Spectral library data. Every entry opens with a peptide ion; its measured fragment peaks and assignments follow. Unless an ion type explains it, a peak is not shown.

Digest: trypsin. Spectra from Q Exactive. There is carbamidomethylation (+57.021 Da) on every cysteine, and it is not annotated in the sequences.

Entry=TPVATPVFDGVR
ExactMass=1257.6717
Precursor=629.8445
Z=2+
MZ I(rel) assignment
1060.58 0.24 y10
961.51 0.62 y9
943.50 0.09 y9-H2O
890.47 0.34 y8
789.42 1.00 y7
593.30 0.09 y5
452.25 0.09 b5-H2O
446.23 0.17 y4
369.21 0.29 b4
351.20 0.11 b4-H2O
331.21 0.52 y3
298.17 0.23 b3
268.16 0.18 int(PVA)
199.11 0.33 b2
197.13 0.39 int(PV)
175.12 0.84 y1
171.11 0.43 a2
169.13 0.41 int(PV-CO)
Probability correct: 0.99

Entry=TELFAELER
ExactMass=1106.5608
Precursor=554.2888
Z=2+
MZ I(rel) assignment
1006.52 0.05 y8
988.50 0.02 y8-H2O
877.48 0.98 y7
860.45 0.02 y7-NH3
859.46 0.01 y7-H2O
764.39 1.00 y6
747.37 0.02 y6-NH3
746.38 0.01 y6-H2O
617.32 0.67 y5
600.30 0.02 y5-NH3
546.29 0.17 y4
529.26 0.01 y4-NH3
528.28 0.02 y4-H2O
461.24 0.03 int(ELFA)
417.24 0.13 y3
400.22 0.04 y3-NH3
348.15 0.04 int(FAE)
344.18 0.12 b3
332.20 0.02 int(LFA)
326.17 0.04 b3-H2O
314.17 0.02 int(AEL)
304.16 0.04 y2
261.16 0.06 int(LF)
243.13 0.04 int(EL)
233.16 0.11 int(LF-CO)
231.10 0.92 b2
215.14 0.07 int(EL-CO)
203.10 0.68 a2
201.09 0.03 int(AE)
175.12 0.27 y1
158.09 0.03 y1-NH3
Probability correct: 0.99

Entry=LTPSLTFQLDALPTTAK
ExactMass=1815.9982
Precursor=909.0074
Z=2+
MZ I(rel) assignment
1418.78 0.08 y13
1305.71 0.51 y12
1204.66 0.51 y11
1057.59 0.31 y10
1040.56 0.22 y10-NH3
929.53 0.57 y9
816.45 0.52 y8
801.94 0.10 y15²⁺
701.42 0.28 y7
630.38 0.12 y6
517.30 1.00 y5
499.29 0.08 y5-H2O
399.22 0.20 b4
381.21 0.13 b4-H2O
357.18 0.10 int(QLD)
300.15 0.23 int(LDA)
298.18 0.26 int(PSL)
280.17 0.38 int(PSL-H2O)
242.15 0.22 int(QL)
229.12 0.24 int(LD)
215.14 0.39 b2
201.12 0.38 y2-NH3
200.14 0.39 y2-H2O
197.13 0.22 b2-H2O
187.14 0.33 a2
185.09 0.31 int(PS)
173.09 0.23 int(TA)
167.08 0.26 int(PS-H2O)
147.11 0.37 y1
Probability correct: 0.99